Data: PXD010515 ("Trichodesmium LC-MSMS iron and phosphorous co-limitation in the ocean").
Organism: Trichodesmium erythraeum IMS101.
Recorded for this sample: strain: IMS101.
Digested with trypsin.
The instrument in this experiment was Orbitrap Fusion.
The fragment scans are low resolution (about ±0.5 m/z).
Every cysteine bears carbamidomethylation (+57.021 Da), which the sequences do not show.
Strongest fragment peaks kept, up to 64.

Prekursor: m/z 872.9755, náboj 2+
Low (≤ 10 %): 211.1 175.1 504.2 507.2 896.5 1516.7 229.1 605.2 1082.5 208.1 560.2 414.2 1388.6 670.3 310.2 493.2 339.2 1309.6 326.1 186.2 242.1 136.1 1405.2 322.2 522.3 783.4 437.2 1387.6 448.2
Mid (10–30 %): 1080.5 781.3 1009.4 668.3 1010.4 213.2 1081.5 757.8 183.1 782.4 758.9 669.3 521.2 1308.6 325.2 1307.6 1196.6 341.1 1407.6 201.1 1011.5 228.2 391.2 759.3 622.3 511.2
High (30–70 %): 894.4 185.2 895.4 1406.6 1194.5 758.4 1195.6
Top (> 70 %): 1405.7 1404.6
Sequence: VIQPLNADLLFCVSR (near certain)
Mods: only the fixed ones
Precursor mass error: +1.3 ppm
Matched intensity: 46%
Backbone bonds with an ion: 11 of 14
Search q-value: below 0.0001
From protein: Uncharacterized protein (Tery_3104, Q10ZT7)
Position in protein: 40-54
Taxon: Trichodesmium erythraeum
Interpreted peaks:
175.1 → y1
185.2 → a2
213.2 → b2
341.1 → b3
448.2 → y7++
504.2 → y4-NH3
521.2 → y4
522.3 → y4 M+1
668.3 → y5
757.8 → y13-H2O++
781.3 → y6
782.4 → y6 M+1
894.4 → y7
1009.4 → y8
1080.5 → y9
1081.5 → y9 M+1
1194.5 → y10
1195.6 → y10 M+1
1307.6 → y11
1387.6 → y12-NH3
1404.6 → y12